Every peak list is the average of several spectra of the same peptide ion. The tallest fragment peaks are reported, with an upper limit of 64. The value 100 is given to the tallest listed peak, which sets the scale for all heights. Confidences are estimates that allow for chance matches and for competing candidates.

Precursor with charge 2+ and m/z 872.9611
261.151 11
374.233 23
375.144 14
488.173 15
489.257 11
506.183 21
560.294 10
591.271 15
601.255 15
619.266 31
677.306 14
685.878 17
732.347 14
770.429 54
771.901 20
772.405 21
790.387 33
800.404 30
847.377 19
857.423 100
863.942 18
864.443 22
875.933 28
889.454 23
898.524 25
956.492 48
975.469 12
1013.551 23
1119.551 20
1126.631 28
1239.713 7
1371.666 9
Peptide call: TTGDMILDKPLADIGGK
Estimated confidence: secure
Calculated monoisotopic mass: 1743.9077 Da
Backbone bonds with an ion: 11 of 16
Order not fixed by the main ion series: G3-D4, P10-L11, G15-K17
Explained peaks: {"261.151": "y3", "374.233": "y4", "375.144": "b4", "488.173": "b5-H2O", "489.257": "y5", "506.183": "b5", "560.294": "y6", "591.271": "a6", "601.255": "b6-H2O", "619.266": "b6", "685.878": "y13^2+", "732.347": "b7", "770.429": "y8", "771.901": "y15^2+", "772.405": "y15^2+ iso1", "847.377": "b8", "863.942": "prec-H2O^2+", "864.443": "prec-NH3^2+", "898.524": "y9", "975.469": "b9", "1013.551": "y10", "1126.631": "y11", "1239.713": "y12", "1371.666": "b13"}

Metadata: The sample is from Zea mays. Fragmentation | CID.